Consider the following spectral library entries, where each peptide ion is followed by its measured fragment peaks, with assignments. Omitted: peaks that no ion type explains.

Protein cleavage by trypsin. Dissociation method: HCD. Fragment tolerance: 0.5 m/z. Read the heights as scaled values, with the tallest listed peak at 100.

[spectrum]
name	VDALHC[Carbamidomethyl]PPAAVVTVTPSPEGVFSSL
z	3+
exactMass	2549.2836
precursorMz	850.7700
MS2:
110.1 (19.8%) immonium H
120.1 (46.3%) immonium F
132.2 (22.5%) y1
219.2 (68.7%) y2
306.2 (26.5%) y3
453.2 (28.0%) y4
481.3 (21.6%) b9 2+
516.9 (100.0%) b10 2+
552.2 (31.7%) y5
566.4 (95.3%) b11 2+
616.0 (42.4%) b12 2+
666.4 (59.8%) b13 2+
696.2 (43.1%) b6
697.2 (23.6%) b6 isotope
757.5 (29.3%) b15-H2O 2+
766.5 (70.0%) b15 2+
815.3 (18.8%) b16 2+
835.3 (36.1%) y8
933.4 (18.6%) a9
Assignment confidence: very high